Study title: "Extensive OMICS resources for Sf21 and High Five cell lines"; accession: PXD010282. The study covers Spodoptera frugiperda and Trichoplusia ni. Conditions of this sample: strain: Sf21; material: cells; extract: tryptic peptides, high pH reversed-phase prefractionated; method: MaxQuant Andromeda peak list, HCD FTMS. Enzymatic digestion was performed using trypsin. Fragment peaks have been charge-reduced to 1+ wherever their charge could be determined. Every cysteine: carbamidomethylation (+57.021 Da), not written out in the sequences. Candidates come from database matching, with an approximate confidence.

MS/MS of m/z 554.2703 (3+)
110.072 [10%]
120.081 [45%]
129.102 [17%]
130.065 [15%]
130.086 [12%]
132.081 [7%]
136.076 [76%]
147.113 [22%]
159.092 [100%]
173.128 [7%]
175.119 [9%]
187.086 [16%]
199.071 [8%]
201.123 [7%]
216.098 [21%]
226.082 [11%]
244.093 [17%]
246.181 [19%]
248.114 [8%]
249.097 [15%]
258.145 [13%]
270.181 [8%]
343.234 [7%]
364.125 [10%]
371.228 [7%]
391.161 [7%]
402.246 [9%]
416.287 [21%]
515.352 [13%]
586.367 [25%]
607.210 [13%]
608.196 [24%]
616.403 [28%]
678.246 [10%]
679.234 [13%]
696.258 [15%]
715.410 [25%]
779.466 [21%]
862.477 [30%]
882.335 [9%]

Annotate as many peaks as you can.
147.113 -> y1 +K, 246.181 -> y2 +V, 416.287 -> y4 +GI, 515.352 -> y5 +V, 616.403 -> y6 +T, 779.466 -> y7 +Y, 696.258 -> b6, 882.335 -> b7 +W, 129.102 -> y1-18, 130.086 -> y1-17, 248.114 -> b2-18, 249.097 -> b2-17, 364.125 -> b3-17, 607.210 -> b5-18, 608.196 -> b5-17, 678.246 -> b6-18, 679.234 -> b6-17, 173.128 -> internal TV-28, 201.123 -> internal TV, 258.145 -> internal TVG, 270.181 -> internal VGI, 371.228 -> internal TVGI, 110.072 -> imm(H), 136.076 -> imm(Y), 159.092 -> imm(W)

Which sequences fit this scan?
QHDEDAWYTVGIVK (99%)

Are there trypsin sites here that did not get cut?
Zero.